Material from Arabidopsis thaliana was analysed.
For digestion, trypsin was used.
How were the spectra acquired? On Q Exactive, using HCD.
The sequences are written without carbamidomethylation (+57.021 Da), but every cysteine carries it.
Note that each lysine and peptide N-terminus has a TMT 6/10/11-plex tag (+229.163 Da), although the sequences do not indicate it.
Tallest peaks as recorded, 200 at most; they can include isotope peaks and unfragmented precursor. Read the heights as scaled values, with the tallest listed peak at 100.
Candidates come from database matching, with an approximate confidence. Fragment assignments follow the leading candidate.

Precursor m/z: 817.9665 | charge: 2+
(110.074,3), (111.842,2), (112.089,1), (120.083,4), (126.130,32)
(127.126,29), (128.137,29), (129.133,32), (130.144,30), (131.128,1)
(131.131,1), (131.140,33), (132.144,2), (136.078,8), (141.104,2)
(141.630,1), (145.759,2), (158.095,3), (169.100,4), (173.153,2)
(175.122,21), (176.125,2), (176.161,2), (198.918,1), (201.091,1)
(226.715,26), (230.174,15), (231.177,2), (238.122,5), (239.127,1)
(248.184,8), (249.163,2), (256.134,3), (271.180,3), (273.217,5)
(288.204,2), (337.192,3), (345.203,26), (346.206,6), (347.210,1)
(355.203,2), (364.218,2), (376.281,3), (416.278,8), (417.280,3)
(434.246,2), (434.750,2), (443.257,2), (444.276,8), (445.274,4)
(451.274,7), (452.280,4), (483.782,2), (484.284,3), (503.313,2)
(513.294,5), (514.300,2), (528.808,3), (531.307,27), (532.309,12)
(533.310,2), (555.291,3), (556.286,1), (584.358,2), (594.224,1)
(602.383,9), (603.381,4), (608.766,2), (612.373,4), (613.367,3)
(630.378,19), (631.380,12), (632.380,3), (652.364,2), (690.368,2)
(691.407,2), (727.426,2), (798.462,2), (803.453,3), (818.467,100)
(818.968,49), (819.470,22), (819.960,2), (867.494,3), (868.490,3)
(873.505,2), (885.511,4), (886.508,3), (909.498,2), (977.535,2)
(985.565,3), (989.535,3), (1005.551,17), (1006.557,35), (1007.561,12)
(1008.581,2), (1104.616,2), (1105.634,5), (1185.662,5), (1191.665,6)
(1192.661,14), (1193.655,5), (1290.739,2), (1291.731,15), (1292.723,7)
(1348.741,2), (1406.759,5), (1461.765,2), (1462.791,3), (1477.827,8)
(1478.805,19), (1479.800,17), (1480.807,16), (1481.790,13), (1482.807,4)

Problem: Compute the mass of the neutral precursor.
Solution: By the relation M = (m/z − 1.00728) × 2, M is 1633.918 Da.

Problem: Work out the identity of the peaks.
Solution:
175.122  y1
288.204  y2
451.274  y3
1005.551  y9
1104.616  y10
1191.665  y11
1290.739  y12
345.203  b1
444.276  b2
531.307  b3
630.378  b4
727.426  b5
798.462  b6
885.511  b7
158.095  y1-NH3
271.180  y2-NH3
434.246  y3-NH3
513.294  b3-H2O
612.373  b4-H2O
867.494  b7-H2O
416.278  a2
503.313  a3
602.383  a4
238.122  internal PAS-H2O
256.134  internal PAS
355.203  internal SVPA
555.291  internal PASVAE
112.089  Imm-R-NH3
136.078  Imm-Y
230.174  whole tag
126.130  reporter
127.126  reporter
128.137  reporter
129.133  reporter
130.144  reporter
131.131  reporter
131.140  reporter
132.144  reporter isotope
176.125  y1 isotope
231.177  whole tag isotope
239.127  internal PAS-H2O isotope
346.206  b1 isotope
347.210  b1 2nd isotope
417.280  a2 isotope
445.274  b2 isotope
452.280  y3 isotope
514.300  b3-H2O isotope
532.309  b3 isotope
533.310  b3 2nd isotope
556.286  internal PASVAE isotope
603.381  a4 isotope
613.367  b4-H2O isotope
631.380  b4 isotope
632.380  b4 2nd isotope
868.490  b7-H2O isotope
886.508  b7 isotope

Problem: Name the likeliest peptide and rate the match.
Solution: DVSVPASVAEYLR
ID confidence: firm, 99%

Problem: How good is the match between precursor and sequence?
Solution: The m/z calculates to 817.9512, so the error is +18.7 ppm.